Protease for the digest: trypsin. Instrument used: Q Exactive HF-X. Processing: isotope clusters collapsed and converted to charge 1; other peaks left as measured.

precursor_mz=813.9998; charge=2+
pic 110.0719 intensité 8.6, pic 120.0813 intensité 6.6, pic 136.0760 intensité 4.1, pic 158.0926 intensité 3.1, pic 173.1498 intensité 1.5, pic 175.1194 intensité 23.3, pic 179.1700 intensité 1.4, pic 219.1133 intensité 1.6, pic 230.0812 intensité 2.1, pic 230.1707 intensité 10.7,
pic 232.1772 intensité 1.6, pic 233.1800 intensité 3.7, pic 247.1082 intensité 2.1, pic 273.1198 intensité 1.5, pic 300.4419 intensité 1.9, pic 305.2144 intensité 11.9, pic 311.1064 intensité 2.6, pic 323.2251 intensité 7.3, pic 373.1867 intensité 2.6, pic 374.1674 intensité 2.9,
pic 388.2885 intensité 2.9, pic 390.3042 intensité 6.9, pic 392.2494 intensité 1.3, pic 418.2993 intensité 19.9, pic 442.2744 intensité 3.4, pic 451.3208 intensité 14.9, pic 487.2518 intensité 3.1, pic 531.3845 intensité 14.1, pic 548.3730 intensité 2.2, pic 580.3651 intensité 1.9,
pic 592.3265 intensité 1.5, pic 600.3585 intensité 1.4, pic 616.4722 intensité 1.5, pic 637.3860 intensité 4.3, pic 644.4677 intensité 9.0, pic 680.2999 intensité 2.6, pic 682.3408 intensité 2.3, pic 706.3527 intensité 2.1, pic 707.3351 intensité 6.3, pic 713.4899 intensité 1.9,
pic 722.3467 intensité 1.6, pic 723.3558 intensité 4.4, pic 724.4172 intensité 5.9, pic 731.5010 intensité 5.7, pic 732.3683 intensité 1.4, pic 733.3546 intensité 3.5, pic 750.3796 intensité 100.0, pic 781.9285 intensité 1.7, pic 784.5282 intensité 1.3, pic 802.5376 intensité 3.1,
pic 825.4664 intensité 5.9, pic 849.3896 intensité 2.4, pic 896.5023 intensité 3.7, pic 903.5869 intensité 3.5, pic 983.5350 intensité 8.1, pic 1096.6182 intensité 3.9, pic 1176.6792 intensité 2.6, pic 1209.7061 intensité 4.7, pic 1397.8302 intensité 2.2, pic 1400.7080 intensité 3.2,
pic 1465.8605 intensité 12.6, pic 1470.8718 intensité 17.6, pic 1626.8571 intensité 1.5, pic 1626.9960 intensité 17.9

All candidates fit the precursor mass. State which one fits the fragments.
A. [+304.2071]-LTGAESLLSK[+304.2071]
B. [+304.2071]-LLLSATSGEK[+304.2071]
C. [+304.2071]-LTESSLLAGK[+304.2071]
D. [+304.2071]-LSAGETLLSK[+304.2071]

It's B: [+304.2071]-LLLSATSGEK[+304.2071].

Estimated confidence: 99%
Assigned peaks:
ion	m/z
y1	451.32
y2	580.37
y3	637.39
y4	724.42
y5	825.47
y6	896.50
y7	983.54
y8	1096.62
y9	1209.71
b1	418.30
b2	531.38
b3	644.47
b4	731.50
b5	802.54
b6	903.59
b9	1176.68
b4-H2O	713.49
b5-H2O	784.53
a1	390.30
a3	616.47
prec	1627.00
whole tag	305.21